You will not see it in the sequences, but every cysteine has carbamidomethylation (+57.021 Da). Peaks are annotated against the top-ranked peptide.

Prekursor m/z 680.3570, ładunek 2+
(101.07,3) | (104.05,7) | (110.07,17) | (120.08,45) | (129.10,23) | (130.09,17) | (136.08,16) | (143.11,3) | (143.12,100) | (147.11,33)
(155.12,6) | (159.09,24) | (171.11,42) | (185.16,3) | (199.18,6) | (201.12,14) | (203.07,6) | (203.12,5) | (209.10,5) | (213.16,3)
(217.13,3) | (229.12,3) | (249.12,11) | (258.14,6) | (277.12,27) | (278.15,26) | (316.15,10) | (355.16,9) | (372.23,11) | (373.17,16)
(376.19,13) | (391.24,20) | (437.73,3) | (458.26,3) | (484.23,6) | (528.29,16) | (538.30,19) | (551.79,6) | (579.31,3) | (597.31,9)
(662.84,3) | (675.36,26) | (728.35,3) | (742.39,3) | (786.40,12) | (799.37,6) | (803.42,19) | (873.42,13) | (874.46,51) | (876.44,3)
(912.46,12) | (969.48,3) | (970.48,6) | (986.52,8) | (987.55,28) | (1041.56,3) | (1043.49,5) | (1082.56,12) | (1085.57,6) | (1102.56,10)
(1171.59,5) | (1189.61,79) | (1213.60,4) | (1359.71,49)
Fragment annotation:
immonium Q	101.07
immonium M	104.05
immonium H	110.07
immonium F	120.08
y1-H2O	129.10
y1-NH3	130.09
a2	143.12
y1	147.11
b2	171.11
internal-IS	201.12
internal-SD	203.07
internal-DL	229.12
b3	258.14
y2	278.15
internal-ISD	316.15
b4-H2O	355.16
b4	373.17
y3	391.24
y7^2+	437.73
internal-AQHF	484.23
y4	538.30
y9^2+	551.79
y5	675.36
y6-NH3	786.40
y6	803.42
y7	874.46
b9	969.48
y8	987.55
b10	1082.56
y9	1102.56
y10-H2O	1171.59
y10	1189.61
b11	1213.60
parent	1359.71
Likeliest peptide: GISDLAQHFLMK
Estimated confidence: 0.99
Mods: none
Molecular formula: C61H98N16O17S
Calculated mass: 1358.7017 Da
Bonds covered: 10 of 11

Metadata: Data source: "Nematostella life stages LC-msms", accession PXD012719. Organism of origin: Nematostella vectensis. The protease here was trypsin. Spectrometer: Q Exactive. Where isotope peaks gave a fragment's charge, it was converted to its singly charged m/z.